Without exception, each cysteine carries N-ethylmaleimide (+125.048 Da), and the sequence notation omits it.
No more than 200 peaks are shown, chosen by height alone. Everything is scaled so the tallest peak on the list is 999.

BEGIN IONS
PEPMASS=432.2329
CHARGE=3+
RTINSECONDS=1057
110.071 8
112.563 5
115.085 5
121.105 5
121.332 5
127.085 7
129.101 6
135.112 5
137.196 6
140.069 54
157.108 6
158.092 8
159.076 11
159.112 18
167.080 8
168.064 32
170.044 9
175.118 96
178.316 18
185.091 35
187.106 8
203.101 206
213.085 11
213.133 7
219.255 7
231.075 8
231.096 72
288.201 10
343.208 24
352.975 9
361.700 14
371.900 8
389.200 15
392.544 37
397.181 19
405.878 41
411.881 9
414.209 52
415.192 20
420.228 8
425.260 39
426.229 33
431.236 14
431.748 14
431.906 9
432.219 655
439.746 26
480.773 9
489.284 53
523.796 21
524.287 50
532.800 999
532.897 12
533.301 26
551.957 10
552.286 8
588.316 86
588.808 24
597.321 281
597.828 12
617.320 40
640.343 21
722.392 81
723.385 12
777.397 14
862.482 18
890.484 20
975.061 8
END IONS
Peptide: TESVRPAEHIR
ID confidence: secure
Modifications: none
Mass error: -1.6 ppm
Matched intensity: 63%
Backbone bonds with an ion: 8 of 10
Measured neutral mass: 1293.677 Da
Fragment matches: y1 at 175.118, y2 at 288.201, y3 at 425.260, y3 2+ at 213.133, y6 at 722.392, y6 2+ at 361.700, y7 2+ at 439.746, y8 2+ at 489.284, y9 2+ at 532.800, y10 2+ at 597.321, b2 at 231.096, y1-H2O at 157.108, y1-NH3 at 158.092, y8-NH3 2+ at 480.773, y9-H2O 2+ at 523.796, y9-NH3 2+ at 524.287, y10-H2O 2+ at 588.316, y10-NH3 2+ at 588.808, b2-H2O at 213.085, a2 at 203.101, parent-H2O 3+ at 426.229, int(SV-CO) at 159.112, int(SV) at 187.106, int(SVR) at 343.208, Imm-H at 110.071, y9 2+ M+1 at 533.301, y10 2+ M+1 at 597.828

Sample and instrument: Species listed for the study: Yarrowia lipolytica and Rhodotorula toruloides. Recorded for this sample: strain: IFO0880; material: cells; method: label-free data-dependent acquisition, Orbitrap Fusion Lumos. Proteolysis: trypsin. Note that fragmentation was by HCD.